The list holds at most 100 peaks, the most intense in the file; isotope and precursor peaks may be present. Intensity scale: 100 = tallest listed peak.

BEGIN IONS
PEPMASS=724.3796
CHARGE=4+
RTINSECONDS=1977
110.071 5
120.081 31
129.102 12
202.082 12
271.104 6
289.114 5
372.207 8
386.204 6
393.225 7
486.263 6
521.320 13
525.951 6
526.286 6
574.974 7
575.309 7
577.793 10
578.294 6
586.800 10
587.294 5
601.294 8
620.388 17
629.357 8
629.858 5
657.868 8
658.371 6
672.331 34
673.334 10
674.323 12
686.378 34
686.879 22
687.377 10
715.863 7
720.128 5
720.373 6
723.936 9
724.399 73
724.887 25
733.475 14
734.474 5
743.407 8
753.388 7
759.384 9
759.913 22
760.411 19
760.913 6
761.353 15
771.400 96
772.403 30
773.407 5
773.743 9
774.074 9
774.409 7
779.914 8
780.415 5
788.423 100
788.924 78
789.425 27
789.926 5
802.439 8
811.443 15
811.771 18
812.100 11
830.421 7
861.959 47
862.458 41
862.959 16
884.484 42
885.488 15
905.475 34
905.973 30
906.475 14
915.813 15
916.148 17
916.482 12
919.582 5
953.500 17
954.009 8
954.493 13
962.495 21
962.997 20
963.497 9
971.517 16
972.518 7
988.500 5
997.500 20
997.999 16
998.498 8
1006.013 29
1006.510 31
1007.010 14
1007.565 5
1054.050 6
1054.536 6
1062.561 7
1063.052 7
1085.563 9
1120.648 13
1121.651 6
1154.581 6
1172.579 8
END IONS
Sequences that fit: {"ETRVDAVLSNSFGFGGHNSSVIVKRFA": 0.99}
PTMs: none
Chemical formula: C128H200N38O39
Error: +2.0 ppm
Share of listed intensity explained: 77%
Protein: 3-oxoacyl-[acyl-carrier-protein] synthase 2 (Amuc_1327, B2UKM8)
Neutral mass: 2893.489 Da
Order taken from the database: E1-V4, N18-V21, R25-A27
Explained peaks:
788.423  y15^2+
771.400  b7
788.924  y15^2+ isotope
861.959  y16^2+
884.484  b8
862.458  y16^2+ isotope
686.378  y13^2+
905.475  y17^2+
672.331  b6
1006.510  y19^2+ isotope
120.081  Imm-F
772.403  b7 isotope
905.973  y17^2+ isotope
1006.013  y19^2+
789.425  y15^2+ 2nd isotope
759.913  y14^2+
686.879  y13^2+ isotope
962.495  y18^2+
962.997  y18^2+ isotope
997.500  y19-NH3^2+
760.411  y14^2+ isotope
620.388  y5
953.500  b9-H2O
971.517  b9
862.959  y16^2+ 2nd isotope
997.999  y19-NH3^2+ isotope
885.488  b8 isotope
733.475  y6
906.475  y17^2+ 2nd isotope
1007.010  y19^2+ 2nd isotope
521.320  y4
1120.648  y10
202.082  int(SN)
586.800  b11^2+
577.793  b11-H2O^2+
673.334  b6 isotope
687.377  y13^2+ 2nd isotope
963.497  y18^2+ 2nd isotope
1085.563  b10
629.357  y11^2+
779.914  y15-NH3^2+
743.407  a7
601.294  b5
998.498  y19-NH3^2+ 2nd isotope
657.868  y12^2+
972.518  b9 isotope
393.225  y3
575.309  y16^3+ isotope
1062.561  y20^2+
753.388  b7-H2O
574.974  y16^3+
1154.581  b11-H2O
720.373  p-NH3^4+ isotope
1054.050  y20-NH3^2+
525.951  y15^3+
486.263  b4
578.294  b11-H2O^2+ isotope
386.204  b7^2+
1121.651  y10 isotope
271.104  int(SNS-H2O)
526.286  y15^3+ isotope
658.371  y12^2+ isotope
760.913  y14^2+ 2nd isotope
780.415  y15-NH3^2+ isotope
110.071  Imm-H
734.474  y6 isotope
773.407  b7 2nd isotope
289.114  int(SNS)
629.858  y11^2+ isotope
789.926  y15^2+ 3rd isotope
720.128  p-NH3^4+

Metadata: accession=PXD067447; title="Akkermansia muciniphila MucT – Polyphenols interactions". Material from Akkermansia muciniphila ATCC BAA-835 was analysed. Experimental condition: strain: MucT (ATCC BAA-835); material: cells; medium: basal medium; treatment: vehicle control; time: 21 h. Protein cleavage by trypsin. The peptide ions were fragmented by HCD; the mass spectrometer was Orbitrap Exploris 480.